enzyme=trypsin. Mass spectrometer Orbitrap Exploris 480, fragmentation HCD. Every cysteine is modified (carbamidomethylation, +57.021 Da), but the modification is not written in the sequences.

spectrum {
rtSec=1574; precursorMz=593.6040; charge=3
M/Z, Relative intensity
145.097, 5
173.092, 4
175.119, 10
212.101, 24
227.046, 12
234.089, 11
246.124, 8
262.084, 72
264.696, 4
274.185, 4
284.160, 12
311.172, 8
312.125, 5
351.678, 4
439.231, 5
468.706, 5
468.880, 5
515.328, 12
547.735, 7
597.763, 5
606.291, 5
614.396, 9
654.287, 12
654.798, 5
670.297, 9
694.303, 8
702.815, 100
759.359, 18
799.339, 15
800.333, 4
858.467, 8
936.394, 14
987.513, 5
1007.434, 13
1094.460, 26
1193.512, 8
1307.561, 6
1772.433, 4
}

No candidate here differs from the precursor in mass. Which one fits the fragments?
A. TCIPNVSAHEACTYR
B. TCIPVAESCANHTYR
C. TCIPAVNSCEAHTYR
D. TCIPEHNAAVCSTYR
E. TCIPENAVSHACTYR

A - TCIPNVSAHEACTYR. Matching b and y ions: 14 for A, 7 for B, 9 for C, 7 for D and 8 for E.

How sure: 0.99
Peak identities: y12^2 (702.815), b2 (262.084), y9 (1094.460), internal-PN (212.101), y13^2 (759.359), y6 (799.339), y7 (936.394), y8 (1007.434), y11^2 (654.287), a2 (234.089), y1 (175.119), y5 (670.297), internal-PNV (311.172), y12-NH3^2 (694.303), y9^2 (547.735), y11 (1307.561), y3 (439.231), y7^2 (468.706), y12^3 (468.880)